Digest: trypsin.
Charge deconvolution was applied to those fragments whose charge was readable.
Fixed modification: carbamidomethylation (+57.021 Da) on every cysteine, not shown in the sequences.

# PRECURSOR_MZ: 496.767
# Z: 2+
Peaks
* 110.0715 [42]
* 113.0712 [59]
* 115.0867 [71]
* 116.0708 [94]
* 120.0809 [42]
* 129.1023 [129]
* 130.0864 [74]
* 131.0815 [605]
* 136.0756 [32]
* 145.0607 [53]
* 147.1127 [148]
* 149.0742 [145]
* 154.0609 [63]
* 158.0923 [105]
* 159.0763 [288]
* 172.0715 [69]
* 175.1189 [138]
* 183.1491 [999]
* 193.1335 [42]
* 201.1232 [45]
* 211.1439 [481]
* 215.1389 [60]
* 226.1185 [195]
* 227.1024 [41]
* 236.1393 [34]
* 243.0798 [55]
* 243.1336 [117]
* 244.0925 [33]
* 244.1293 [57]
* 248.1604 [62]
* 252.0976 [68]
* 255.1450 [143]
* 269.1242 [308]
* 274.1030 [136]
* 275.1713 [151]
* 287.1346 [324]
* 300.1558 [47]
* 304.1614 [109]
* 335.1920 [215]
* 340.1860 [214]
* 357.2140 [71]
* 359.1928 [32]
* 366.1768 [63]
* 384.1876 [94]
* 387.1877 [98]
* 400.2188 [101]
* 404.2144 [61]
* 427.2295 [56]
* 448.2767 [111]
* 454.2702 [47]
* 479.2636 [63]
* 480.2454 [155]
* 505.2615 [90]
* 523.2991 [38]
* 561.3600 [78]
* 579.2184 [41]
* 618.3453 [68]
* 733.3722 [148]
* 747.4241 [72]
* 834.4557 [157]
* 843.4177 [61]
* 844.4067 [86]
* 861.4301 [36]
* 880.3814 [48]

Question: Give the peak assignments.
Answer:
- 129.10: y1-H2O
- 130.09: y1-NH3
- 131.08: a2
- 147.11: y1
- 159.08: b2
- 248.16: y2
- 274.10: int. SGE
- 300.16: int. GEI
- 335.19: y3
- 387.19: int. SGEI
- 448.28: y4
- 561.36: y5
- 747.42: y7
- 834.46: y8

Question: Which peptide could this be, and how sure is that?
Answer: SASGEIISTK (confident)